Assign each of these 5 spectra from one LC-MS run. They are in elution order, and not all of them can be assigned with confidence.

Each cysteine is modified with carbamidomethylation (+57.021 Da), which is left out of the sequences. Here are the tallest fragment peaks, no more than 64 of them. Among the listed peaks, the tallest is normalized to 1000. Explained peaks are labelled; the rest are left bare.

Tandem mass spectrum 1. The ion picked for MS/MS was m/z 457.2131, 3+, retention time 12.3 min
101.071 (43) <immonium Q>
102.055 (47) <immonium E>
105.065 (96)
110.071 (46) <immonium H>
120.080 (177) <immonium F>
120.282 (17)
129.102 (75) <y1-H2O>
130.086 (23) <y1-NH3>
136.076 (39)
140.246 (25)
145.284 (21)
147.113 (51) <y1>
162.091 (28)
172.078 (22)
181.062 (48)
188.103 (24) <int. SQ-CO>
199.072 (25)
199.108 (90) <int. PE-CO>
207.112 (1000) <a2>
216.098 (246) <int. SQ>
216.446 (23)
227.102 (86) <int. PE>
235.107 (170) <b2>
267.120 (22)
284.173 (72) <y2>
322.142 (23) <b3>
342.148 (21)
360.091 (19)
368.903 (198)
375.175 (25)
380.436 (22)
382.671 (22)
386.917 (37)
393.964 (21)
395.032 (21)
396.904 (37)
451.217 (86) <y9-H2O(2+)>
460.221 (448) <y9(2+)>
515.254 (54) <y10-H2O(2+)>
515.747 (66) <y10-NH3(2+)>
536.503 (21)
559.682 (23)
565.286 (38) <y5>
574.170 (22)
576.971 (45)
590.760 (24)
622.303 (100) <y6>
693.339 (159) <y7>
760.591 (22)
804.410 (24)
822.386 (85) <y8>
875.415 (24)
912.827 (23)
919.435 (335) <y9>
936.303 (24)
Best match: SFSQPEAGGSHHK at M+1 - 0.90
Intensity explained: 77% | Cleavages seen: 9 of 12 | Protein: Heterogeneous nuclear ribonucleoprotein L-like (HNRNPLL, Q8WVV9) | Taxon: Homo sapiens | Order not fixed by the main ion series: S1-F2, G9-H11

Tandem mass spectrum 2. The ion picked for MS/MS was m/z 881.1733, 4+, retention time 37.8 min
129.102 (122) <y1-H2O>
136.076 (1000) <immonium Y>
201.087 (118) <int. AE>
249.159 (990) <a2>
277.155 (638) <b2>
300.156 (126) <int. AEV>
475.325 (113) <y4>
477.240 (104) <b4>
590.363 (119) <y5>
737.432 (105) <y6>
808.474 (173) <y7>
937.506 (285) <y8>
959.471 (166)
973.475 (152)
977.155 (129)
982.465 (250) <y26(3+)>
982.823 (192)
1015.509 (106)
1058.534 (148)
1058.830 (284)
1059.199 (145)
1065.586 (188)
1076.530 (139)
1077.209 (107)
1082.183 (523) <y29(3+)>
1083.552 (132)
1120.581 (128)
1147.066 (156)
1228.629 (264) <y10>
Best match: YLAEVACGDDRKQTIDNSQGAYQEAFDISKK at M+1 - 0.55

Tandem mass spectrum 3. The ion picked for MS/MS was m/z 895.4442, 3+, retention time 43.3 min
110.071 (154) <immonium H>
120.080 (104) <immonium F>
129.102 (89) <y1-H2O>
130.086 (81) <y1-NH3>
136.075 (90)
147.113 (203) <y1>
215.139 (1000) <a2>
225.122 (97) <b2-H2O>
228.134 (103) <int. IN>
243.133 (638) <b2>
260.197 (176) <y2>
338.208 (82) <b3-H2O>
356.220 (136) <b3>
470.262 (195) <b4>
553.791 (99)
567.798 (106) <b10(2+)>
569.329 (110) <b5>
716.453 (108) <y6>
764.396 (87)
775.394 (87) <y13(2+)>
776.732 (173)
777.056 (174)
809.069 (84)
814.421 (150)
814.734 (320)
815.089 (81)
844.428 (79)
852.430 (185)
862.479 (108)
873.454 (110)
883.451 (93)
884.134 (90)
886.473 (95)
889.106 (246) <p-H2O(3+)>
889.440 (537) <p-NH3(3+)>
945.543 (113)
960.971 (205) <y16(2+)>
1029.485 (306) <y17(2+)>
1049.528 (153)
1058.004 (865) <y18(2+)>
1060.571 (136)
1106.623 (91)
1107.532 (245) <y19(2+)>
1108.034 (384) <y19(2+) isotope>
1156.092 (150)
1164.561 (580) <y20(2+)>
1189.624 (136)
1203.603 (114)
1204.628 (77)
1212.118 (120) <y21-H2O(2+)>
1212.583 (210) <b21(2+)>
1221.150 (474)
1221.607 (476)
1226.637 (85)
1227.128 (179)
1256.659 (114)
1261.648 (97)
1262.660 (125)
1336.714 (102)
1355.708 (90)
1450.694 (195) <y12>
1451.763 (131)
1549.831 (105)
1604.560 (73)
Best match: EIINVGHSFHVNFEDNDNRSVLK at M+1 - 0.90
Intensity explained: 59% | Cleavages seen: 11 of 22 | Protein: Carbonic anhydrase 1 (CA1, P00915) | Taxon: Homo sapiens | Order not fixed by the main ion series: E1-I2, S8-H10, N12-D17, N18-V21

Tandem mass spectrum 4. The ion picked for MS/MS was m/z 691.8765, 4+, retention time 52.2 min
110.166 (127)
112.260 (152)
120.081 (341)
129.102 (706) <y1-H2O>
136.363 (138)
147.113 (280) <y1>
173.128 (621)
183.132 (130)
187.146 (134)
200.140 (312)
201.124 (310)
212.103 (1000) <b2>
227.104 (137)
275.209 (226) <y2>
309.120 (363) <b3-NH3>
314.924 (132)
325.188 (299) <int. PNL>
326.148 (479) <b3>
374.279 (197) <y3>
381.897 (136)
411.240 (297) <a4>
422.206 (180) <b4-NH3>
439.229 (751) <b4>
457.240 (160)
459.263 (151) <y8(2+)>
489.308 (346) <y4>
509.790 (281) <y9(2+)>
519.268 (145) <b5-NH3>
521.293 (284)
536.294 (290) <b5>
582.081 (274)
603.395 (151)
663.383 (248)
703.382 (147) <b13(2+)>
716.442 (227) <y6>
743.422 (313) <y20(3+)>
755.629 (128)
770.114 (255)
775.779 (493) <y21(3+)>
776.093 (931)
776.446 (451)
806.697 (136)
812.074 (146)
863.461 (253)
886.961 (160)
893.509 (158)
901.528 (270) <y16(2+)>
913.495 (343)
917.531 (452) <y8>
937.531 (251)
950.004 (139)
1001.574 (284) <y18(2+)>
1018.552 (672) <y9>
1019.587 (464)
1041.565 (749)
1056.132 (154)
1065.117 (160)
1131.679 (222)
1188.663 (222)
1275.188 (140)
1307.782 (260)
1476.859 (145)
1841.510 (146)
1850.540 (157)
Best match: NPNLPPETVDSLKNILTSNNIDVKK at M+1 - 0.85
Intensity explained: 47% | Cleavages seen: 14 of 24 | Protein: Apolipoprotein D (APOD, P05090) | Taxon: Homo sapiens | Order not fixed by the main ion series: N1-P2, P6-E7, T8-V9, D10-K13, N14-L16, S18-N19, N20-I21

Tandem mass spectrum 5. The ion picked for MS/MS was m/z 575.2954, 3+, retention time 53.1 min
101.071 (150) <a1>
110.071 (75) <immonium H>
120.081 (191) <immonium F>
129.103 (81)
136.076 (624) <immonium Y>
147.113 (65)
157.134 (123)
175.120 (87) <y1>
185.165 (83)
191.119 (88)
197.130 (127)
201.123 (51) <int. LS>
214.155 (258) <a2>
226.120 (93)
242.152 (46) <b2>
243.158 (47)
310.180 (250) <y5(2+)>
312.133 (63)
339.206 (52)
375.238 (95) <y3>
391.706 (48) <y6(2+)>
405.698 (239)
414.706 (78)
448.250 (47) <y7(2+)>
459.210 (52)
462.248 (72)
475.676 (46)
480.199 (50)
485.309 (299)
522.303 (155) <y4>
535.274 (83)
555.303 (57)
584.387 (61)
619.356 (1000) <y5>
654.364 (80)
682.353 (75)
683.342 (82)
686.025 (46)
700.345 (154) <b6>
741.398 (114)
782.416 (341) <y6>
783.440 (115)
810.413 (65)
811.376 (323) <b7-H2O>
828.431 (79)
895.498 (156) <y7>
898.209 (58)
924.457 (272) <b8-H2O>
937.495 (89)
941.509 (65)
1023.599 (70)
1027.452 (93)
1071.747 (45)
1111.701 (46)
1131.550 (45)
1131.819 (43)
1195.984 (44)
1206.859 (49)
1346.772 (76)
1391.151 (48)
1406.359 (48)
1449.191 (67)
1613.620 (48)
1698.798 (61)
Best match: QLSSHFQ(+0.98)IYPFSLR - 0.45 / Q(+0.98)LSSHFQIYPFSLR - 0.35 / QLSSHFQIYPFSLR at M+1 - 0.15
Protein: Ethanolaminephosphotransferase 1 (SELENOI, Q9C0D9) | Taxon: Homo sapiens

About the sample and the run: Species sampled: Homo sapiens. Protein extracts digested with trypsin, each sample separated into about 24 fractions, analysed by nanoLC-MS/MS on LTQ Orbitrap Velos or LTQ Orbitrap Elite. Cleavage enzyme: trypsin. MS2 fragmentation method: HCD.